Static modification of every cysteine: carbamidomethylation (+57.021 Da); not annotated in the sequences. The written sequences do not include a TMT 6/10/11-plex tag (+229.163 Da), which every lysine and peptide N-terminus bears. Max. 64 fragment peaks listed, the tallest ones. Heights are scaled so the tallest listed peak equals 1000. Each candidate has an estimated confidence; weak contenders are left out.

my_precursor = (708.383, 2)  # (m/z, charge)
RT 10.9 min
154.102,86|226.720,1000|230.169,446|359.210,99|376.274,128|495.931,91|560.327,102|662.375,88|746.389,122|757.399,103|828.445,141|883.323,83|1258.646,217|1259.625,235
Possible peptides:
1. EQTASMYK	0.99
Monoisotopic mass: 1414.7532 Da
Backbone bonds with an ion: 5 of 7
Protein's organism: Arabidopsis thaliana
Precursor neutral mass: 1414.751 Da
Fragment assignments:
m/z 230.169: cleaved tag
m/z 828.445: y5
m/z 376.274: y1
m/z 746.389: b5
m/z 757.399: y4
m/z 560.327: a3
m/z 359.210: b1

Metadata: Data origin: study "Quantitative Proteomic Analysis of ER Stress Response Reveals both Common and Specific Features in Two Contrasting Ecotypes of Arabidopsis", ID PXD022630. The specimen is from Arabidopsis thaliana. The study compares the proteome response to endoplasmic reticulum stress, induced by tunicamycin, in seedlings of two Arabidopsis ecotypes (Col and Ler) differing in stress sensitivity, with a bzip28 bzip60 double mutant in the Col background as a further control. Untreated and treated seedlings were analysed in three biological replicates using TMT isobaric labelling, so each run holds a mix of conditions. Recorded for this sample: material: whole seedlings. Digestion was done with trypsin. For these measurements the instrument was Q Exactive and fragmentation was done by HCD.